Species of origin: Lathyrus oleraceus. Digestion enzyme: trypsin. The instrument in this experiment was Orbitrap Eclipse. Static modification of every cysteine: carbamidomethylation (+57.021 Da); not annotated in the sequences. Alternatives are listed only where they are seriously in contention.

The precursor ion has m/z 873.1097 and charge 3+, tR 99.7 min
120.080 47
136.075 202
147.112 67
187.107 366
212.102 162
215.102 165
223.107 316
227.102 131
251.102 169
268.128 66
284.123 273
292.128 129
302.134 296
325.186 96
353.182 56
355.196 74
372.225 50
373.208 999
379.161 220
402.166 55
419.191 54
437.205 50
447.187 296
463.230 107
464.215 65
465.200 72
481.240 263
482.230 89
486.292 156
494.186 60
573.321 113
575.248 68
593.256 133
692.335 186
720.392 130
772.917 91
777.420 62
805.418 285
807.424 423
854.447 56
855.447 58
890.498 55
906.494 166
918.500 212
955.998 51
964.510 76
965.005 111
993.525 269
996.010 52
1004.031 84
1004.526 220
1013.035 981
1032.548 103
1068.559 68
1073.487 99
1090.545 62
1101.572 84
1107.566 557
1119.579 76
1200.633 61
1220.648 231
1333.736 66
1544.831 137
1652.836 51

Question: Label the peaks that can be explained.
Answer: 147.11 y1 | 373.21 y3 | 187.11 y3^2 | 486.29 y4 | 573.32 y5 | 720.39 y6 | 807.42 y7 | 906.49 y8 | 993.53 y9 | 1107.57 y10 | 1220.65 y11 | 1333.74 y12 | 1544.83 y14 | 772.92 y14^2 | 964.51 y18^2 | 1013.04 y19^2 | 215.10 b2 | 302.13 b3 | 465.20 b4 | 593.26 b5 | 1073.49 b10 | 355.20 y3-H2O | 1090.55 y10-NH3 | 956.00 y18-NH3^2 | 1004.03 y19-H2O^2 | 1004.53 y19-NH3^2 | 1068.56 y20-NH3^2 | 284.12 b3-H2O | 447.19 b4-H2O | 575.25 b5-H2O | 437.21 a4 | 212.10 int(PN) | 223.11 int(SY-CO) | 227.10 int(PE) | 251.10 int(SY) | 292.13 int(YQ) | 325.19 int(PNL) | 353.18 int(PPGT) | 379.16 int(SYQ) | 481.24 int(PPGTQ) | 120.08 imm F | 136.08 imm Y | 965.01 y18^2+i

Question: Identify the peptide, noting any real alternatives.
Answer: DVSYQPPGTQPNLLNSVSFSLPEK (confident)

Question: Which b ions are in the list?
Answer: b2, b3, b4, b5 and b10.